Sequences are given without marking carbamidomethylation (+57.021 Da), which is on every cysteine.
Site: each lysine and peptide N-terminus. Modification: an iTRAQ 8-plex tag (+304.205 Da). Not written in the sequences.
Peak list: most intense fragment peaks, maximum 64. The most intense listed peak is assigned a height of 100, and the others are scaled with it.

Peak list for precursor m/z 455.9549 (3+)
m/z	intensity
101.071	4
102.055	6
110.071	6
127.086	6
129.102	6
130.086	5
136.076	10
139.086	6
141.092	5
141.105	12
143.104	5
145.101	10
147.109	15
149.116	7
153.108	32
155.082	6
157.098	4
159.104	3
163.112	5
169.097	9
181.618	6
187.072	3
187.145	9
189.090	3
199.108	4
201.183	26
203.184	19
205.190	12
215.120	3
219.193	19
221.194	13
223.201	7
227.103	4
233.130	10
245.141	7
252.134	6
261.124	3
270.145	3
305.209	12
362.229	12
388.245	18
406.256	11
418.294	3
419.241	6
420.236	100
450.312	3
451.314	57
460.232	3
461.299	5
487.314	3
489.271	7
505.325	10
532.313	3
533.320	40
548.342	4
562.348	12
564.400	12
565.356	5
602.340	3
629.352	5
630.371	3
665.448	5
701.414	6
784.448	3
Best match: DIPATLK
How sure: confident, 98%
Alternative assignments: none in contention
Mods: only the fixed ones
Molecular formula: C48[13C]14H108N14[15N]2O17
Monoisotopic mass: 1364.8489 Da
Intensity explained: 38%
Bond coverage: 6 of 6
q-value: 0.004
Neutral mass: 1364.843 Da
Order taken from the database: none
Assignments: int(PAT-H2O) (252.134), int(PAT) (270.145), whole tag (305.209), b1 (420.236), y1 (451.314), a2 (505.325), b2 (533.320), y2 (564.400), b3 (630.371), y3 (665.448), b4 (701.414), b5-H2O (784.448)

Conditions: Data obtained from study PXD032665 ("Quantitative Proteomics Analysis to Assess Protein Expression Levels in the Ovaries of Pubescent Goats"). The sample derives from Capra hircus. Experimental condition: strain: Anhui white goat; material: ovary; itraq mix: prepubertal and pubertal ovaries. The protease here was trypsin. Mass spectrometer used: Q Exactive HF.